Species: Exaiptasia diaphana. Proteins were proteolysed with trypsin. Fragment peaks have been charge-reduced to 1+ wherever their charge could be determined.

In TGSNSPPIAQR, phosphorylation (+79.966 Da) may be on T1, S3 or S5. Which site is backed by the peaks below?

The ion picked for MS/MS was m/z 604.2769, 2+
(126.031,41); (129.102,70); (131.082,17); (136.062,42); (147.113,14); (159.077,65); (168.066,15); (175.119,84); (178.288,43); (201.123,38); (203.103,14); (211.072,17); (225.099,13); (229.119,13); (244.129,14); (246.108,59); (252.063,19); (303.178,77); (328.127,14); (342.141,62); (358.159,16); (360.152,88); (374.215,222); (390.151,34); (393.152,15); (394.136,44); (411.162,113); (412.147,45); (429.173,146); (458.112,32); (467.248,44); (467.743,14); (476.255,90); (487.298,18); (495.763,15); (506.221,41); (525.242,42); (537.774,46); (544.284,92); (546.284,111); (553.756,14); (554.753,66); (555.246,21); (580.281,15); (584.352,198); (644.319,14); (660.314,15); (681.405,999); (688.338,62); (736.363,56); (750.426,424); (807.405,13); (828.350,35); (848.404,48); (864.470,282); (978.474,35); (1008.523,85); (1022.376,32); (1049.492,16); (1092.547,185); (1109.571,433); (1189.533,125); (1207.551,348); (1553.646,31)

It is on S5, making the peptide TGSNS[+79.9663]PPIAQR. Judged by b3 at 246.108, b4 at 360.152 and y7 at 848.404, the fit is to S5 and not to S3. Ion(s) b2 at 159.077, b3 at 246.108 and b4 at 360.152: match for S5, no match for T1.

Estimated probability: 0.99
Peak annotations:
m/z 131.082: a2
m/z 159.077: b2
m/z 175.119: y1
m/z 246.108: b3
m/z 303.178: y2
m/z 342.141: b4-H2O
m/z 360.152: b4
m/z 374.215: y3
m/z 429.173: b5-H3PO4
m/z 476.255: y9-H3PO4++
m/z 487.298: y4
m/z 525.242: y9++
m/z 553.756: y10++
m/z 584.352: y5
m/z 681.405: y6
m/z 736.363: b8-H3PO4
m/z 750.426: y7-H3PO4
m/z 807.405: b9-H3PO4
m/z 848.404: y7
m/z 864.470: y8-H3PO4
m/z 1008.523: y10-H3PO4
m/z 1207.551: precursor